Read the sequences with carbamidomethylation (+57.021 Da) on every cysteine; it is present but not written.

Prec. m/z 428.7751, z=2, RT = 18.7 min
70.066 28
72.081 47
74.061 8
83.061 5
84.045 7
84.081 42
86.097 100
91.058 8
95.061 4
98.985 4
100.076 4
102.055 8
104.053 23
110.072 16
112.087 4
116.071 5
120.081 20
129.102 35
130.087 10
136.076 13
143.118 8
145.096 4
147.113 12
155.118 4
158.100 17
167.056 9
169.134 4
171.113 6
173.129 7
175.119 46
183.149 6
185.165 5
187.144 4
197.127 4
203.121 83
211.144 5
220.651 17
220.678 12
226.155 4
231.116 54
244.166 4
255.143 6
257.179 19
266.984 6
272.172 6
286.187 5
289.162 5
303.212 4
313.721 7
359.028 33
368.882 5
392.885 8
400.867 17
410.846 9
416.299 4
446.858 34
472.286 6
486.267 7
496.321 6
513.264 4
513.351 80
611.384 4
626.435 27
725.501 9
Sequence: MVIPLKR [confident, 99%]
Modified residues: none | Chemical formula: C39H73N11O8S | Share of listed intensity explained: 59% | Cleavages seen: 6 of 6 | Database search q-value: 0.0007 | Protein match: 60S ribosomal protein L14, putative (PF3D7_1431700, Q8ILE8) | Location: 67-73 | Organism: Plasmodium falciparum | Residues the ladder does not order: none
Fragment ions:
mz,ion
70.066,imm P
72.081,imm V
84.081,imm K-NH3
86.097,imm L/I
104.053,imm M
112.087,imm R-NH3
175.119,y1
183.149,internal IP-CO
203.121,a2
211.144,internal IP
231.116,b2
257.179,y4^2
286.187,y2-NH3
303.212,y2
313.721,y5^2
416.299,y3
496.321,y4-NH3
513.351,y4
626.435,y5
725.501,y6

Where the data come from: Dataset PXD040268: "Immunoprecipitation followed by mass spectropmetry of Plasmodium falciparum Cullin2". Sample source (organism): Plasmodium falciparum 3D7. Conditions of this sample: material: asexual blood-stage parasites (saponin-isolated); genotype: PfCullin-2-cDDHA knock-in (HA-tagged); treatment: bait PfCullin-2-HA; extract: anti-HA immunoprecipitate. Digestion was done with trypsin. Tandem mass spectra were obtained on Q Exactive HF by means of HCD fragmentation.